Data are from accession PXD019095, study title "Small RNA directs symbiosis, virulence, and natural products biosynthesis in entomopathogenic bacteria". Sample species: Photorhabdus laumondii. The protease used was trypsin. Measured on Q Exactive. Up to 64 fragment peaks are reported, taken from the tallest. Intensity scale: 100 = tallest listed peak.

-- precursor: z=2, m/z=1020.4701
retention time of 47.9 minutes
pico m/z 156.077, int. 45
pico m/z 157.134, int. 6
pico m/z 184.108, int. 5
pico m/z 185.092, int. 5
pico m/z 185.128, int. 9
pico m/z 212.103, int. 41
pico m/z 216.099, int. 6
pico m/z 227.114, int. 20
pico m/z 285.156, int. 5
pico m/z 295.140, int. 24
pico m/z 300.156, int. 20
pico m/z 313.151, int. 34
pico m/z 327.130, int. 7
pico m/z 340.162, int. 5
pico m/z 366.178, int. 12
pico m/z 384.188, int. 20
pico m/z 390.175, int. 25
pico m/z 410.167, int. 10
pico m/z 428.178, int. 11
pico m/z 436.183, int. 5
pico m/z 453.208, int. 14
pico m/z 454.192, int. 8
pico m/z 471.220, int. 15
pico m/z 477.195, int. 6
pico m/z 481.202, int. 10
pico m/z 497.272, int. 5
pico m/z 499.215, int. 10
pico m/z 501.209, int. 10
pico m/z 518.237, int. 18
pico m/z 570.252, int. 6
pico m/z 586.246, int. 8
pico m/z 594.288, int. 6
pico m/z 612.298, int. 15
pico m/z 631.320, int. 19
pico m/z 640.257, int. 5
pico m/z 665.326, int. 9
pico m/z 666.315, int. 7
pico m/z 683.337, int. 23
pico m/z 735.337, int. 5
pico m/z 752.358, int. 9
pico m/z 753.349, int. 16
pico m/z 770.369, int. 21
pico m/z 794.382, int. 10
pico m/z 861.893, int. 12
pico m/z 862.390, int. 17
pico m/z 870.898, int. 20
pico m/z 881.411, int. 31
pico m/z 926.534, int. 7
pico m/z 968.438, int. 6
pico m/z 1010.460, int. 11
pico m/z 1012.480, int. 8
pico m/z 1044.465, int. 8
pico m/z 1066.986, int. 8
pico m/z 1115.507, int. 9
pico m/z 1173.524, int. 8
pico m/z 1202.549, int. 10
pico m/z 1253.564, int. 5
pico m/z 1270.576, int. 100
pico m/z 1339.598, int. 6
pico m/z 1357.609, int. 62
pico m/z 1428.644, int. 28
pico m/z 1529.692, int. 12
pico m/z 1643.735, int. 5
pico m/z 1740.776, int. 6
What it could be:
  LADPNTASPYESYLQYAH (confidence 99%)
Precursor error: -0.8 ppm | Intensity explained: 84% | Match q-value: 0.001 | From protein: Periplasmic oligopeptide-binding protein OppA (oppA, A0A6L9JM17) | Position in protein: 128-145 | Taxon: Photorhabdus laumondii | Precursor neutral mass: 2038.926 Da | Peptide ends: one end was not made by the enzyme | Residues the ladder does not order: L1-A2
Assignments:
y1+: 156.077
a2+: 157.134
internal PN-CO: 184.108
internal SP: 185.092
b2+: 185.128
internal PN: 212.103
internal NT: 216.099
y2+: 227.114
internal PNT-H2O: 295.140
b3+: 300.156
internal PNT: 313.151
internal DPN: 327.130
internal PNTA: 384.188
y3+: 390.175
internal DPNT: 428.178
internal PNTAS: 471.220
internal SPYE: 477.195
y4-NH3+: 501.209
y4+: 518.237
b6-H2O+: 594.288
b6+: 612.298
y5+: 631.320
internal PYESY: 640.257
b7-H2O+: 665.326
b7-NH3+: 666.315
b7+: 683.337
b8-H2O+: 752.358
b8-NH3+: 753.349
b8+: 770.369
y6+: 794.382
y15-H2O++: 861.893
y15-NH3++: 862.390
y15++: 870.898
y7+: 881.411
y8+: 1010.460
b10-H2O+: 1012.480
y9+: 1173.524
y10+: 1270.576
y11-H2O+: 1339.598
y11+: 1357.609
y12+: 1428.644
y13+: 1529.692
y14+: 1643.735
y15+: 1740.776